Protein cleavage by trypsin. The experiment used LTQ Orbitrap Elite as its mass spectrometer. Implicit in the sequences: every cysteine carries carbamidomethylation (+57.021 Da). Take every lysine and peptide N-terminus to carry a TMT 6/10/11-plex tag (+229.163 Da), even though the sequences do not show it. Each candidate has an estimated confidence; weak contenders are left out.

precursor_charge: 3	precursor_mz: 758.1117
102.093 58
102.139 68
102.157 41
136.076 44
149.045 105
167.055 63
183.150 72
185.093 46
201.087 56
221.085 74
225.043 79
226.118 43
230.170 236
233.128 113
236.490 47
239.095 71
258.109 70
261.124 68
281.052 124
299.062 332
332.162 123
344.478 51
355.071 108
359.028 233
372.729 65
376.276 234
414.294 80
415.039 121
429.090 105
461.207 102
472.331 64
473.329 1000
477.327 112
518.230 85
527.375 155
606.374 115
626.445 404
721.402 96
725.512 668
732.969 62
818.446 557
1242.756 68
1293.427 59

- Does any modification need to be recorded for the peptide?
  Negative.

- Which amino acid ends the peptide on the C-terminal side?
  Residue: lysine (K).

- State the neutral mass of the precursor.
  M = (m/z − 1.00728) × 3 = 2271.313 Da.

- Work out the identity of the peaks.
  725.512 [b5+], 818.446 [y5+], 626.445 [b4+], 230.170 [whole tag], 376.276 [y1+], 527.375 [b3+], 332.162 [int PYA], 606.374 [y3+], 477.327 [y2+], 461.207 [int PYAE], 721.402 [y4+], 414.294 [b2+], 258.109 [int AEG], 136.076 [imm. Y]

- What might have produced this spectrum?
  ALIVVPYAEGVIPDETK
Posterior probability: 0.99
Next best: none in contention

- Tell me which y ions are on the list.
  y1, y2, y3, y4 and y5.